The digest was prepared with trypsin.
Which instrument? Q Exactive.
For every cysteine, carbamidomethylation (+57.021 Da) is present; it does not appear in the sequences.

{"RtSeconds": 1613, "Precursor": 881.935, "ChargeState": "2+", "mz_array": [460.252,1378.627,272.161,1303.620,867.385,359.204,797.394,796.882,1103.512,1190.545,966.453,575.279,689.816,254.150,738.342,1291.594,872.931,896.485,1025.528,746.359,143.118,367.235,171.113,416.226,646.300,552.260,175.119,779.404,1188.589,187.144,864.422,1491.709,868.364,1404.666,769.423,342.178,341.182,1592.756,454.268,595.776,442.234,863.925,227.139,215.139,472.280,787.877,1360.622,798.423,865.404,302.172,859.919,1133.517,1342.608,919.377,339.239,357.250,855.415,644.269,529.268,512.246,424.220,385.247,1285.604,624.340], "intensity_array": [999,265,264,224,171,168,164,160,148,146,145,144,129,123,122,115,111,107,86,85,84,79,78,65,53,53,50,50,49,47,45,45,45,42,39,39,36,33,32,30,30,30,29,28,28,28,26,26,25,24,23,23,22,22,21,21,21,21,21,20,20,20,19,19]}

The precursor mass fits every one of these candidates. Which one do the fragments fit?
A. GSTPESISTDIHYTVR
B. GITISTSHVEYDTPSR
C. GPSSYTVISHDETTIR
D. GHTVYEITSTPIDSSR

Candidate B: GITISTSHVEYDTPSR. Looking at matched b and y ions, we get 1 for A, 28 for B, 2 for C and 1 for D.

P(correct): 99%
Peak labels: a(2) (143.118), b(2) (171.113), y(1) (175.119), int(IT-CO) (187.144), int(IT) (215.139), b(3)-H2O (254.150), b(3) (272.161), int(TIS) (302.172), y(3)-NH3 (342.178), a(4) (357.250), y(3) (359.204), b(4)-H2O (367.235), b(4) (385.247), y(4)-H2O (442.234), b(5)-H2O (454.268), y(4) (460.252), b(5) (472.280), y(9)^2 (552.260), y(5) (575.279), y(10)^2 (595.776), y(11)^2 (646.300), y(12)^2 (689.816), y(6) (738.342), y(13)^2 (746.359), b(8)-H2O (779.404), y(14)-H2O^2 (787.877), y(14)^2 (796.882), y(14)^2 M+1 (797.394), y(7) (867.385), prec-H2O^2 (872.931), b(9) (896.485), y(8) (966.453), b(10) (1025.528), y(9) (1103.512), b(11) (1188.589), y(10) (1190.545), b(12)-H2O (1285.604), y(11) (1291.594), b(12) (1303.620), y(12)-H2O (1360.622), y(12) (1378.627), b(13) (1404.666), y(13) (1491.709), y(14) (1592.756)